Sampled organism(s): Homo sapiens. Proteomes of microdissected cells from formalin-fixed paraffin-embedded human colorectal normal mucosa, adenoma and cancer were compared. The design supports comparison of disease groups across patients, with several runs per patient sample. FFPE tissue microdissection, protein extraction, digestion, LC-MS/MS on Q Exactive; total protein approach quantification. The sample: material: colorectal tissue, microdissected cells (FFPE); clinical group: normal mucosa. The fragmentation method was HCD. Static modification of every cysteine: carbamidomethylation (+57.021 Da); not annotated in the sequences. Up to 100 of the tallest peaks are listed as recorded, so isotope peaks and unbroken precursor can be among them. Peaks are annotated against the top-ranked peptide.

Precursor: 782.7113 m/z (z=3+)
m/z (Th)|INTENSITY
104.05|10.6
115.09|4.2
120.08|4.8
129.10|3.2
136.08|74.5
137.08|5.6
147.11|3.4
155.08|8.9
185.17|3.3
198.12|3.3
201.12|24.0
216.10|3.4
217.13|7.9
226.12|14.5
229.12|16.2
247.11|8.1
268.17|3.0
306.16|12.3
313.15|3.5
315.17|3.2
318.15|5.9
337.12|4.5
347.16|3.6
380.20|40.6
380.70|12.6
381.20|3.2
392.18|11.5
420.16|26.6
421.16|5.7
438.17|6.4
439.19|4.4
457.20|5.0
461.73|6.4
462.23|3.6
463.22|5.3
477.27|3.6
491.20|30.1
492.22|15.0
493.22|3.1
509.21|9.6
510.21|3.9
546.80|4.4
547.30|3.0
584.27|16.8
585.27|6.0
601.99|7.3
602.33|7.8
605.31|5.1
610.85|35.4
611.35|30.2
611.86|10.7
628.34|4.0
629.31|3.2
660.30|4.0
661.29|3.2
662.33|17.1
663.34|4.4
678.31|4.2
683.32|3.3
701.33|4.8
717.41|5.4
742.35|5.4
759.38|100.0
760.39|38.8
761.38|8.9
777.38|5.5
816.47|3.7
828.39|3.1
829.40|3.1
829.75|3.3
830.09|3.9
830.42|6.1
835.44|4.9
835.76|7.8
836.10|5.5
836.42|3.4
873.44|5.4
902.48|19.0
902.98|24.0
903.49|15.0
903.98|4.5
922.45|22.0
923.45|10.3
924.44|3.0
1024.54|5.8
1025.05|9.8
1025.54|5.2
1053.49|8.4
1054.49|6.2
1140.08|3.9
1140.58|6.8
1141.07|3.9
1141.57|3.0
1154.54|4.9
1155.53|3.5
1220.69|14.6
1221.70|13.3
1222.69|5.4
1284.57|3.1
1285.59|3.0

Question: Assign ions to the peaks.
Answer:
306.16 → y2
605.31 → y5
662.33 → y6
759.38 → y7
380.20 → y7++
922.45 → y8
461.73 → y8++
1053.49 → y9
1154.54 → y10
229.12 → b2
392.18 → b3
463.22 → b4
678.31 → b6
777.38 → b7
660.30 → b6-H2O
661.29 → b6-NH3
873.44 → b8-NH3
201.12 → a2
155.08 → PG internal
216.10 → NT internal
268.17 → PGI internal
315.17 → NTV internal
318.15 → YPG internal
493.22 → TMYP internal
104.05 → Imm-M
136.08 → Imm-Y
137.08 → Imm-Y isotope
380.70 → y7++ isotope
381.20 → y7++ 2nd isotope
462.23 → y8++ isotope
760.39 → y7 isotope
761.38 → y7 2nd isotope
923.45 → y8 isotope
1054.49 → y9 isotope

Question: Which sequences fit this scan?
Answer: DLYANTVLSGGTTMYPGIADRM (firm)

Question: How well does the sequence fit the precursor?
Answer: Theoretical m/z = 782.7083, thus error = +3.8 ppm.

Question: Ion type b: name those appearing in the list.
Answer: b2, b3, b4, b6 and b7.

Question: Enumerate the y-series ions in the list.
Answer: y2, y5, y6, y7, y8, y9 and y10.